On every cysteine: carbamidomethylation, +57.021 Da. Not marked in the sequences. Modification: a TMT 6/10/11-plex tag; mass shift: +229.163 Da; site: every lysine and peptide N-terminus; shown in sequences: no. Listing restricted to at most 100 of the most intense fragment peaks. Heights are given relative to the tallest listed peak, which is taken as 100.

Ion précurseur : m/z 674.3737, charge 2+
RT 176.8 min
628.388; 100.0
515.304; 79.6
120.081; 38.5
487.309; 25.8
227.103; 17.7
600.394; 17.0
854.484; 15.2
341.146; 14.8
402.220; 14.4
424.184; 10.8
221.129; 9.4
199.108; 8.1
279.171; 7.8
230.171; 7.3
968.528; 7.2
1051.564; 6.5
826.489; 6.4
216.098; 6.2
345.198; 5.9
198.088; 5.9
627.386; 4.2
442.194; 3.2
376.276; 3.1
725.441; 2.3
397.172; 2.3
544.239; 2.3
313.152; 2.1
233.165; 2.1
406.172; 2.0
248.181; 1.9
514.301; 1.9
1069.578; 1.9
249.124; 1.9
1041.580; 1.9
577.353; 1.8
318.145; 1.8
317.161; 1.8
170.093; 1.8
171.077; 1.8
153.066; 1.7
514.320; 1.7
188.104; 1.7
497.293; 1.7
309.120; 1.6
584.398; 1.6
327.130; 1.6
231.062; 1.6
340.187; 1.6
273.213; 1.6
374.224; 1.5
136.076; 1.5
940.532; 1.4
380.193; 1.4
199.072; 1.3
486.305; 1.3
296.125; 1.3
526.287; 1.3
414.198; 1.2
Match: DGLLPENTFI [0.99]
Modified residues: only the fixed ones; Elemental formula: C59[13C]4H99N12[15N]O19; Calculated monoisotopic mass: 1346.7285 Da; Source protein: Glucose-6-phosphate 1-dehydrogenase (G6PD, P11413); Position in protein: 58-67; Measured neutral mass: 1346.733 Da; Order not shown by the fragments: F9-I10
Ion assignments: Imm-F (120.081) | int(NT-CO) (188.104) | int(NT-H2O) (198.088) | int(PE-CO) (199.108) | int(NT) (216.098) | int(TF-CO) (221.129) | int(PE) (227.103) | whole tag (230.171) | int(TF) (249.124) | y2 (279.171) | int(LPE) (340.187) | int(PEN) (341.146) | b1 (345.198) | a2 (374.224) | b2 (402.220) | int(PENT) (442.194) | a3 (487.309) | b3-H2O (497.293) | b3 (515.304) | a4 (600.394) | b4 (628.388) | b5 (725.441) | a6 (826.489) | b6 (854.484) | a7 (940.532) | b7 (968.528) | a8 (1041.580) | b8-H2O (1051.564) | b8 (1069.578)

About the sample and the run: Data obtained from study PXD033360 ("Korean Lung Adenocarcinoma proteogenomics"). Source species: Homo sapiens. Conditions of this sample: material: lung tissue; clinical group: never-smoker lung adenocarcinoma without EGFR or ALK alteration; extract: tryptic peptides, high-pH reversed-phase fraction, global proteome; fraction: 9. The protease here was trypsin. The fragmentation method was HCD, and the measurements were made on Q Exactive.